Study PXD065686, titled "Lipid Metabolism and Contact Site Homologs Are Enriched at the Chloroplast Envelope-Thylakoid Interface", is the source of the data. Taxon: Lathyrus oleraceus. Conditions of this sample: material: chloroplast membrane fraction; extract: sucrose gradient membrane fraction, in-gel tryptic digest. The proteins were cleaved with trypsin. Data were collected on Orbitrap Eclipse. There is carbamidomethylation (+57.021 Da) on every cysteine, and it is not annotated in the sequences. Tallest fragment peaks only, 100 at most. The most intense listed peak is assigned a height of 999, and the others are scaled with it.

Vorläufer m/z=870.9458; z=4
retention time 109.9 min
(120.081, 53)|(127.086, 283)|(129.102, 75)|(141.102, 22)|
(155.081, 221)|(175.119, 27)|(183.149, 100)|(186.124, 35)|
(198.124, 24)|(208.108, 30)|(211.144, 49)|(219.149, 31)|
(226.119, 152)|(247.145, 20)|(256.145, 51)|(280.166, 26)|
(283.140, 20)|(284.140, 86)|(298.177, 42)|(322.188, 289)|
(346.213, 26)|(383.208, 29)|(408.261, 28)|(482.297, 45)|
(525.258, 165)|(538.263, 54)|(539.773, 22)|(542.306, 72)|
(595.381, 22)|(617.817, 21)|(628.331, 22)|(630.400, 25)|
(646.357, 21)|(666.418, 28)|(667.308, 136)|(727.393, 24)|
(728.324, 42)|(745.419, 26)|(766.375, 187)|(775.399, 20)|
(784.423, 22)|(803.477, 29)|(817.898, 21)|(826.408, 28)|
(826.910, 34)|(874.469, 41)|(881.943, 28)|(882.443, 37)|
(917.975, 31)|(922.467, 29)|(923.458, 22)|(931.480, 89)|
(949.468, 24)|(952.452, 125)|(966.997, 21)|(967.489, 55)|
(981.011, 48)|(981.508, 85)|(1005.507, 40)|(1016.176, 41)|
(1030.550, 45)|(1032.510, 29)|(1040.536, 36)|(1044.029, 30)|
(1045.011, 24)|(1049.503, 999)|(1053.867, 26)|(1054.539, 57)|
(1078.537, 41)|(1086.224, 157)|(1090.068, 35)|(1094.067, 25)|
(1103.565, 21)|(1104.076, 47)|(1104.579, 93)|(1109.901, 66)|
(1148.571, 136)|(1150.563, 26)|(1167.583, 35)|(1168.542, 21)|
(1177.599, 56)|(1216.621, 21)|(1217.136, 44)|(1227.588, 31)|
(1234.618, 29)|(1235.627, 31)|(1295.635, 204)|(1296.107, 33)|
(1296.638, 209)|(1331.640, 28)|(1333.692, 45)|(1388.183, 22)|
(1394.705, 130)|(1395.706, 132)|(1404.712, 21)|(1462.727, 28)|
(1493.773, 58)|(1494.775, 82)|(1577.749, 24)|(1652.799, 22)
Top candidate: GPAPLSLALAHCDVGVEDGKVVFVPWVETDFR
ID confidence: 0.90
Modified residues: only the fixed ones
Molecular formula: C159H242N40O46S
Theoretical neutral mass: 3479.7548 Da
Precursor error: -0.2 ppm
Backbone bonds with an ion: 13 of 31
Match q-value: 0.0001
Measured neutral mass: 3479.754 Da
Marked peaks: 120.081 (F immonium), 127.086 (a2), 155.081 (b2), 175.119 (y1), 183.149 (internal PL-CO), 186.124 (internal GK), 198.124 (a3), 208.108 (b3-H2O), 211.144 (internal PL), 219.149 (internal VF-CO), 226.119 (b3), 247.145 (internal VF), 256.145 (internal PW-CO), 280.166 (internal PLS-H2O), 284.140 (internal PW), 298.177 (internal PLS), 322.188 (y2), 346.213 (internal VVF), 383.208 (internal VPW), 482.297 (internal PLSLA), 525.258 (y8(2+)), 538.263 (y4), 595.381 (internal PLSLAL), 667.308 (y5), 728.324 (internal PWVETD), 766.375 (y6), 952.452 (y7), 1044.029 (b21(2+)), 1049.503 (y8), 1053.867 (b30(3+)), 1148.571 (y9), 1216.621 (b24(2+)), 1295.635 (y10), 1296.638 (y10 isotope), 1394.705 (y11), 1395.706 (y11 isotope), 1493.773 (y12), 1494.775 (y12 isotope)